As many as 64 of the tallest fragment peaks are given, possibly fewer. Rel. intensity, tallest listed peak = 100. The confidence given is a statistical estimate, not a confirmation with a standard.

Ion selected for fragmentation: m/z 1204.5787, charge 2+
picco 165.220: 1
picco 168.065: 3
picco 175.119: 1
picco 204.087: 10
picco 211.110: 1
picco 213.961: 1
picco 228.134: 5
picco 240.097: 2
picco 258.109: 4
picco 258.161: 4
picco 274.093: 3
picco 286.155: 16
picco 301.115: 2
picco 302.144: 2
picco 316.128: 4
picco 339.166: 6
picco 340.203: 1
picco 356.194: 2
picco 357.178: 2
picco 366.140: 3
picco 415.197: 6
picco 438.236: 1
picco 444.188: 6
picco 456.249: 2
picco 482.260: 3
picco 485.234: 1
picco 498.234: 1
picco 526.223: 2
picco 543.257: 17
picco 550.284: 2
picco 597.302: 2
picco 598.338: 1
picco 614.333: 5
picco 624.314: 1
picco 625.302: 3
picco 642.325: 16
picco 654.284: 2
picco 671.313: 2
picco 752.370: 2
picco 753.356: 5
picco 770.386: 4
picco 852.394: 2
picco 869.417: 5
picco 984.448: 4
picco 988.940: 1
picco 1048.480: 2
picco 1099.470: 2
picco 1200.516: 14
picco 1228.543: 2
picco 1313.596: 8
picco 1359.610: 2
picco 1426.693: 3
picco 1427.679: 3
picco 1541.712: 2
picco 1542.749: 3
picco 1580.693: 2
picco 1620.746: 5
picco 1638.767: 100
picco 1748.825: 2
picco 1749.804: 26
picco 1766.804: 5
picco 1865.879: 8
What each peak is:
ion	m/z
QV internal	228.134
EQ-18 internal	240.097
EQ internal	258.109
a2	258.161
b2	286.155
WE internal	316.128
EQV-18 internal	339.166
QVQ internal	356.194
EQV internal	357.178
b3	415.197
WEQ internal	444.188
y4	482.260
EQVQ internal	485.234
b4-17	526.223
b4	543.257
a5	614.333
b5-18	624.314
b5-17	625.302
b5	642.325
b6-18	752.370
b6-17	753.356
b6	770.386
y7-17	852.394
y7	869.417
y8	984.448
y9	1099.470
y10	1200.516
y11	1313.596
y12	1426.693
y13	1541.712
y14-18	1620.746
y14	1638.767
y15-18	1748.825
y15-17	1749.804
y15	1766.804
y16	1865.879
Possible peptides:
- VWEQVQPDLLTDDQC(+57.02)VATYK, probability 0.99
Molecular formula: C106H162N26O36S
Error: +2.6 ppm
Bonds covered: 13 of 19
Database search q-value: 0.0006
Protein: Aminoacyl tRNA synthase complex-interacting multifunctional protein 1a (aimp1a, Q0P3U2)
Taxon: Danio rerio
Precursor neutral mass: 2407.143 Da
Residues the ladder does not order: V1-W2, Q14-V16, A17-K20

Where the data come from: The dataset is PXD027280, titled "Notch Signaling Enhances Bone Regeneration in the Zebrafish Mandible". Source organism: Danio rerio. Conditions of this sample: material: regenerating mandible tissue. Protease for the digest: trypsin. Measured on Q Exactive HF. Note that fragments of known charge are reported as if singly charged.